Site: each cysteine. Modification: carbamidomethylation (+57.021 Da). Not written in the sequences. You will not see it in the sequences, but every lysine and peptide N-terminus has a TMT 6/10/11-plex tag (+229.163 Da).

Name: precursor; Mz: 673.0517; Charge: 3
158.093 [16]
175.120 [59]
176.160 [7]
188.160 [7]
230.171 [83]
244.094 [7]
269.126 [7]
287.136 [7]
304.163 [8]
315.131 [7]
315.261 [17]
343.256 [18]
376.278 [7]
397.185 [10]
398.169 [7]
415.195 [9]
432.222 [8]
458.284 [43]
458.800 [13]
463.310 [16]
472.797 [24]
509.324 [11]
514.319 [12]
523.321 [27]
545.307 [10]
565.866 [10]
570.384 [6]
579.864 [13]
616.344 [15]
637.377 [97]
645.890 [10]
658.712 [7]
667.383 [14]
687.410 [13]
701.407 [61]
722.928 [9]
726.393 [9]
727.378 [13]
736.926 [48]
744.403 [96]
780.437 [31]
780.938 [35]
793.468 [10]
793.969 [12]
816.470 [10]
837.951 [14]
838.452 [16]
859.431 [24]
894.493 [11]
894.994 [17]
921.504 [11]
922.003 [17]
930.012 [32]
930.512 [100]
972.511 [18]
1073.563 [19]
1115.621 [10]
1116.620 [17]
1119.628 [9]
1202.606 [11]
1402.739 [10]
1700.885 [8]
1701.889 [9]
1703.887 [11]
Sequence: IDKETIDQALQER 99%
Molecular formula: C81[13C]8H151N21[15N]2O29
Calculated mass: 2016.1257 Da
Intensity explained: 69%
Backbone bonds with an ion: 12 of 12
Species: Desulfitobacterium hafniense
Measured neutral mass: 2016.133 Da
What each peak is: [(158.093, "y1-17"), (175.120, "y1"), (230.171, "tag ion"), (244.094, "int. DQ"), (287.136, "y2-17"), (304.163, "y2"), (315.131, "int. DQA"), (315.261, "a1"), (343.256, "b1"), (415.195, "y3-17"), (432.222, "y3"), (458.284, "b2"), (472.797, "b4^2+"), (514.319, "b5-18^2+"), (523.321, "b5^2+"), (545.307, "y4"), (579.864, "b6^2+"), (616.344, "y5"), (637.377, "b7^2+"), (667.383, "precursor-17^3+"), (701.407, "b8^2+"), (726.393, "y6-18"), (727.378, "y6-17"), (736.926, "b9^2+"), (744.403, "y6"), (780.437, "y11^2+"), (780.938, "y11^2+ 13C"), (793.468, "b10^2+"), (793.969, "b10^2+ 13C"), (837.951, "y12^2+"), (838.452, "y12^2+ 13C"), (859.431, "y7"), (972.511, "y8"), (1073.563, "y9"), (1202.606, "y10")]

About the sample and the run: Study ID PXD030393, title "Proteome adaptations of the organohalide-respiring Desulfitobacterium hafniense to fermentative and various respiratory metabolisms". The biological material was derived from Desulfitobacterium hafniense DCB-2. Experimental condition: strain: DCB-2; material: cells; extract: OFF-Gel peptide fraction; fraction: 01. Peptides were generated by digestion with trypsin. The instrument in this experiment was Orbitrap Fusion Lumos; ions were fragmented by HCD.